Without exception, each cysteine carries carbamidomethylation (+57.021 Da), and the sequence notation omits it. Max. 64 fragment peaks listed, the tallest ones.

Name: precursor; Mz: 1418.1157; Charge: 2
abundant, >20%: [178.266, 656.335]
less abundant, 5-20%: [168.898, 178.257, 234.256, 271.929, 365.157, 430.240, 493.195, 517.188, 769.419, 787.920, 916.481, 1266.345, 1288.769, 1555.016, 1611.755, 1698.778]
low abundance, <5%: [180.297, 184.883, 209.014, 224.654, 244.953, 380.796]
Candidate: TDFEVDSDDLSGEYSCVFLPEPTGR (very likely)
Mods: only the fixed ones
Calculated monoisotopic mass: 2834.2229 Da
Precursor mass error: -2.1 ppm
Backbone bonds with an ion: 7 of 24
Assigned peaks:
430.24,y4
656.34,y6
769.42,y7
916.48,y8
1611.76,y14
1698.78,y15
493.20,b4

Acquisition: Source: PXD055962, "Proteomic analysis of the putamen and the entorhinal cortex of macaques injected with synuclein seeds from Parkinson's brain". Baboons were injected in the striatum with small or large alpha-synuclein proteopathic seeds purified from Parkinson's disease brains to study prion-like spreading in primates. Proteomics of the putamen (local) and entorhinal cortex (distant) was performed to assess temporal and spatial responses to seed injection. Sample conditions: organism: Papio (baboon). Digestion protease: trypsin. The measurements used Orbitrap Fusion Lumos as the mass spectrometer and HCD for fragmentation.